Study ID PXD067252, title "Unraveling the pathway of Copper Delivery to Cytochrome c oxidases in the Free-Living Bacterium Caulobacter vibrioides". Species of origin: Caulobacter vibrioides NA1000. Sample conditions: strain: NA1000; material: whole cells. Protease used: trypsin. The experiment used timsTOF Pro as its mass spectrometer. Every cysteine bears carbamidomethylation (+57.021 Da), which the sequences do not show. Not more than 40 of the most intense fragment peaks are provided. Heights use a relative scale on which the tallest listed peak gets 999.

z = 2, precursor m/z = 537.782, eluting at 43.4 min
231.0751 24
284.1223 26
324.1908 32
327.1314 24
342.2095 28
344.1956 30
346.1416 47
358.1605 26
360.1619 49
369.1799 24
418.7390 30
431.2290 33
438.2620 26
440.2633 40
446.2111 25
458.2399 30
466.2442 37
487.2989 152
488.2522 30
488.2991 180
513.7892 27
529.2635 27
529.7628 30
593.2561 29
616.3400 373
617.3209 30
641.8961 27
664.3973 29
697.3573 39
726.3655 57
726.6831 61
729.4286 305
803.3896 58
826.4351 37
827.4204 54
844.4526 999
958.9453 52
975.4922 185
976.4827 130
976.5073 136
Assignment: VMDLEQALR
Confidence: firm, 99%
Lower-ranked matches: none close
Modified residues: none; Monoisotopic mass: 1073.5539 Da; Share of listed intensity explained: 65%; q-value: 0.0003; Organism: Caulobacter vibrioides; Precursor neutral mass: 1073.549 Da; Cleavage: one end was not made by the enzyme
What each peak is: y7 at 844.4526, y5 at 616.3400, y6 at 729.4286, y8 at 975.4922, y4 at 487.2989, y7-NH3 at 827.4204, MDL internal at 360.1619, b3 at 346.1416, y7-H2O at 826.4351, y8++ at 488.2522, parent-NH3++ 13C at 529.7628, y3-NH3 at 342.2095, parent-NH3++ at 529.2635, DLE internal at 358.1605